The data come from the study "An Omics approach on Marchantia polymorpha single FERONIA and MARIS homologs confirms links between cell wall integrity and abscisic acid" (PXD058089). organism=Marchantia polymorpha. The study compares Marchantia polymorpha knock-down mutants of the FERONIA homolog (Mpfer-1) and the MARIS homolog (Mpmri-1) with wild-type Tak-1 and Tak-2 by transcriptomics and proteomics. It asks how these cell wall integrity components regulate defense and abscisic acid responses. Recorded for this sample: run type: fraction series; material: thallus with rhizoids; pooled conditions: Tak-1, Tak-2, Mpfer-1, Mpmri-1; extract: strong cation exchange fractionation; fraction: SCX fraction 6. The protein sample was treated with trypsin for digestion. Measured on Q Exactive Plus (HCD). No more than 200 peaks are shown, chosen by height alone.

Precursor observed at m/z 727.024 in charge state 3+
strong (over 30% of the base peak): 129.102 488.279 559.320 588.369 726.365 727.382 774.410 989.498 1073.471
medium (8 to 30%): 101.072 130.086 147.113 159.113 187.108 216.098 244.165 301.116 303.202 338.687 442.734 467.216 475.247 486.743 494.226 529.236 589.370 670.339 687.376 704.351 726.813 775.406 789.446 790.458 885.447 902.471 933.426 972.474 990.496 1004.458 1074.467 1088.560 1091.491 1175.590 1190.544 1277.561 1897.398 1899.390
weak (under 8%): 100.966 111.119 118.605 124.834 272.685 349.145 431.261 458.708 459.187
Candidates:
* KSSTATQNDASVSQSQAGQGVK, probability 99%
PTMs: none | Molecular formula: C86H147N29O37 | Theoretical neutral mass: 2178.0513 Da | Intensity explained: 69% | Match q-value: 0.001 | Source protein: ornithine carbamoyltransferase (AXG93_2852s1150, A0A176WMB9) | Protein's organism: Marchantia polymorpha
Annotation:
  101.07 immonium Q
  129.10 y1-H2O+
  130.09 y1-NH3+
  147.11 y1+
  159.11 int(SV-CO)
  187.11 int(SV)
  216.10 int(SQ)
  301.12 int(NDA)
  303.20 y3+
  431.26 y4+
  442.73 y9-H2O++
  458.71 b9-NH3++
  467.22 b9++
  475.25 b5+
  486.74 y10-NH3++
  488.28 y5+
  494.23 b10-NH3++
  559.32 y6+
  670.34 y7-NH3+
  687.38 y7+
  704.35 b7+
  774.41 y8+
  775.41 y8+ isotope
  885.45 y9-NH3+
  902.47 y9+
  933.43 b9+
  972.47 y10-NH3+
  989.50 y10+
  990.50 y10+ isotope
  1004.46 b10+
  1073.47 b11-H2O+
  1074.47 b11-H2O+ isotope
  1088.56 y11+
  1091.49 b11+
  1175.59 y12+
  1190.54 b12+